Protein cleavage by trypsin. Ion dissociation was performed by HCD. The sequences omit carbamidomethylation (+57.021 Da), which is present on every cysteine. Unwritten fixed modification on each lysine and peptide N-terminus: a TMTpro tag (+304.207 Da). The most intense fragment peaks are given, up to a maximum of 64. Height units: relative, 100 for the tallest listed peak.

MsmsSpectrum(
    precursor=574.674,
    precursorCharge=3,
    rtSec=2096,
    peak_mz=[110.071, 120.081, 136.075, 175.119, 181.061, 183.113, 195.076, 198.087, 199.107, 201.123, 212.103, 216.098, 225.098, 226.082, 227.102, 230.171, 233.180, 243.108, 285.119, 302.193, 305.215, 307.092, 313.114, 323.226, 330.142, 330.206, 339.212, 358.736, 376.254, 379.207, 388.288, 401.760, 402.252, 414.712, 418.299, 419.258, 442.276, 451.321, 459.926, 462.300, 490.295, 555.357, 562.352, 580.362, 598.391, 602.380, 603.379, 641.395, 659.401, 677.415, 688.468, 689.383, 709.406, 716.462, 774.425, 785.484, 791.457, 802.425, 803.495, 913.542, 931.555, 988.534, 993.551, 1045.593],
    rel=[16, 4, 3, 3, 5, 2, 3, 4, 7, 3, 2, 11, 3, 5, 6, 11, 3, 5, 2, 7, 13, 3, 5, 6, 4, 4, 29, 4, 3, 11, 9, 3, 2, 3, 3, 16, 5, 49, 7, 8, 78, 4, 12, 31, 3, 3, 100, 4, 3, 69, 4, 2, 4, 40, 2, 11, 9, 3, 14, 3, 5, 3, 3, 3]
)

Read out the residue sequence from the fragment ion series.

Converting the precursor at m/z 574.674 (3+) to neutral mass gives 1721.000 Da.

With water plus a proton (19.018) as the starting point, the y ladder from the C-terminus reads:
y1 451.321: +432.303 = K(+304.21)
y2 580.362: +129.041 = E
y3 677.415: +97.053 = P
y4 791.457: +114.042 = N
Whole peptide (MH+) minus the last y ion: 930.55 = a gap that this step does not resolve

b series, reading in from the N-terminus, initial value a proton (1.007):
b1 419.258: +418.251 = N with the terminal +304.21
b2 490.295: +71.037 = A
b3 603.379: +113.084 = L/I
b4 716.462: +113.083 = L/I
b5 803.495: +87.033 = S
b6 931.555: +128.060 = Q
b7 1045.593: +114.038 = N
Last b -> MH+ - H2O (whole peptide): 658.40 = a gap that this step does not resolve

Peptide matched to the spectrum: NALLSQNPEK, computed mass 1720.997 Da. The steps do not tell L from I, so the letters chosen there are not shown by the ladders.

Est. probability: 0.99
Annotation:
451.321 → y1
580.362 → y2
677.415 → y3
339.212 → y3 2+
791.457 → y4
419.258 → b1
490.295 → b2
603.379 → b3
716.462 → b4
803.495 → b5
931.555 → b6
1045.593 → b7
562.352 → y2-H2O
659.401 → y3-H2O
330.206 → y3-H2O 2+
774.425 → y4-NH3
988.534 → y6-H2O
785.484 → b5-H2O
913.542 → b6-H2O
462.300 → a2
688.468 → a4
183.113 → internal LS-H2O
198.087 → internal SQ-H2O
199.107 → internal PE-CO
201.123 → internal LS
212.103 → internal NP
216.098 → internal SQ
227.102 → internal PE
243.108 → internal QN
330.142 → internal SQN
305.215 → whole tag